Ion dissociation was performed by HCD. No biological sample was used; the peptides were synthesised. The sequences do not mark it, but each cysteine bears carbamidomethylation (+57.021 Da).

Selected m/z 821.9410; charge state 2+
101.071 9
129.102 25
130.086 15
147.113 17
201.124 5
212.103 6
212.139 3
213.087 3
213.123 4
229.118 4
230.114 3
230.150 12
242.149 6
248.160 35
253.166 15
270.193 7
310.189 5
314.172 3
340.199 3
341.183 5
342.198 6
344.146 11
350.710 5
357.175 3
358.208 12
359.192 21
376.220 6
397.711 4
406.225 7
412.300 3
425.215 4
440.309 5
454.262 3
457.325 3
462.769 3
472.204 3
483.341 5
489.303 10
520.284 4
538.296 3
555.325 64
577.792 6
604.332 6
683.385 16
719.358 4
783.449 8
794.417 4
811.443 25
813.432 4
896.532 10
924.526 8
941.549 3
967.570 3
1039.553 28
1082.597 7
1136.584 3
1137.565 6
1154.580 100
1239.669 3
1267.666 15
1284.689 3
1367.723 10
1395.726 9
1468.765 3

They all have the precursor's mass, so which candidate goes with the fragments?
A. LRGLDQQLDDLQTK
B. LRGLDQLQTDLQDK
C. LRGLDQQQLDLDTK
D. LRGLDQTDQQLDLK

A = LRGLDQQLDDLQTK.

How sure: very strong
Assigned peaks:
| m/z | ion |
|---|---|
| 1154.580 | b10 |
| 555.325 | b5 |
| 248.160 | y2 |
| 1039.553 | b9 |
| 129.102 | y1-H2O |
| 811.443 | b7 |
| 359.192 | y3-NH3 |
| 147.113 | y1 |
| 683.385 | b6 |
| 253.166 | b2-NH3 |
| 130.086 | y1-NH3 |
| 1267.666 | b11 |
| 358.208 | y3-H2O |
| 230.150 | y2-H2O |
| 344.146 | int(LDD) |
| 1367.723 | a12 |
| 489.303 | y4 |
| 896.532 | a8 |
| 1395.726 | b12 |
| 101.071 | imm. Q |
| 783.449 | a7 |
| 924.526 | b8 |
| 406.225 | b7^2 |
| 270.193 | b2 |
| 376.220 | y3 |
| 242.149 | int(QL) |
| 604.332 | y5 |
| 212.103 | int(QT-H2O) |
| 577.792 | b10^2 |
| 201.124 | int(LD-CO) |
| 310.189 | b3-NH3 |
| 229.118 | int(LD) |
| 397.711 | b7-NH3^2 |
| 813.432 | p-NH3^2 |
| 794.417 | b7-NH3 |
| 520.284 | b9^2 |
| 719.358 | y6 |
| 462.769 | b8^2 |
| 357.175 | int(LDQ) |
| 1239.669 | a11 |
| 472.204 | int(QLDD) |
| 538.296 | b5-NH3 |
| 230.114 | int(QT) |